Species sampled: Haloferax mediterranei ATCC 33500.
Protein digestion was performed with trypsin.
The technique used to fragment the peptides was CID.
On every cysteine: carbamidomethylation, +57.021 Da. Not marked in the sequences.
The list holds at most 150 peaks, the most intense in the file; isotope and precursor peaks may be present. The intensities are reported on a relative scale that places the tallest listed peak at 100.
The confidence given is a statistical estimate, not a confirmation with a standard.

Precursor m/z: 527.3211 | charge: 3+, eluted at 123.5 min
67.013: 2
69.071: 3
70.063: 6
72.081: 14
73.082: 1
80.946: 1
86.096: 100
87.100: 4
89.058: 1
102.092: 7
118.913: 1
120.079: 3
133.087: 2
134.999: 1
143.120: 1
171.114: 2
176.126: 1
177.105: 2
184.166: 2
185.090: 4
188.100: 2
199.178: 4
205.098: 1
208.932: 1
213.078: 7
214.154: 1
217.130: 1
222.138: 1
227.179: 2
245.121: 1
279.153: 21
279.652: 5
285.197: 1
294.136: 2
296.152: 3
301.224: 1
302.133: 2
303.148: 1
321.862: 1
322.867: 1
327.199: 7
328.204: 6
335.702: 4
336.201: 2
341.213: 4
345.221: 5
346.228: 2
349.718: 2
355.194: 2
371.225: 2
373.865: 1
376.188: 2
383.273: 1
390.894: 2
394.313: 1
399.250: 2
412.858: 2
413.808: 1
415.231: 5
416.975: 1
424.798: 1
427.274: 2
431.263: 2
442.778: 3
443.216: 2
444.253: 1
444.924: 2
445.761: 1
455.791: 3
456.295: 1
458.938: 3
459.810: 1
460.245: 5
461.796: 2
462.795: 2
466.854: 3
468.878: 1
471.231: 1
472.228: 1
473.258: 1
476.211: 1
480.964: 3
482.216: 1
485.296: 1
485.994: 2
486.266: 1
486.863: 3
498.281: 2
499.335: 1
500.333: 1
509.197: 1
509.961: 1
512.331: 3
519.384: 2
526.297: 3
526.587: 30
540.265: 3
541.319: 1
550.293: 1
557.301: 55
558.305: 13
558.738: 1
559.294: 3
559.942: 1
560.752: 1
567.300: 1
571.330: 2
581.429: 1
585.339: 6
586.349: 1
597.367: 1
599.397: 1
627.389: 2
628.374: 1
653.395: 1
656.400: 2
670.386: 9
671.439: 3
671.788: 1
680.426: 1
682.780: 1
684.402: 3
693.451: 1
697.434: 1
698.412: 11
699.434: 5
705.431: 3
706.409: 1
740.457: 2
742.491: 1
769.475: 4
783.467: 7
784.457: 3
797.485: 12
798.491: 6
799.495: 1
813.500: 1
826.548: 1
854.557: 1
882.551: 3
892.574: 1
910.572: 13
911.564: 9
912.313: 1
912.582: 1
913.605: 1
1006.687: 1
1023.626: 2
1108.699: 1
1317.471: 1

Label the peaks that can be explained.
* 345.221 = y3 +AVR
* 460.245 = y4 +D
* 557.301 = y5 +P
* 279.153 = y5^2
* 670.386 = y6 +I
* 335.702 = y6^2
* 783.467 = y7 +I
* 882.551 = y8 +V
* 1108.699 = y10 +LL
* 705.431 = y13^2 +PFG
* 171.114 = b2 +IG
* 415.231 = b4 +PF
* 585.339 = b6 +GL
* 698.412 = b7 +L
* 797.485 = b8 +V
* 910.572 = b9 +I
* 443.216 = y4-NH3
* 540.265 = y5-NH3
* 892.574 = b9-H2O
* 431.263 = int FGLL
* 70.063 = imm P
* 72.081 = imm V
* 86.096 = imm L/I
* 120.079 = imm F
* 73.082 = imm V M+1
* 87.100 = imm L/I M+1
* 279.652 = y5^2 M+1
* 336.201 = y6^2 M+1
* 346.228 = y3 M+1
* 558.305 = y5 M+1
* 798.491 = b8 M+1
* 799.495 = b8 M+2

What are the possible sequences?
IGPFGLLVIIPDAVR
Match confidence: 99%

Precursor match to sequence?
theoretical_mz=527.3239; error=-5.2 ppm.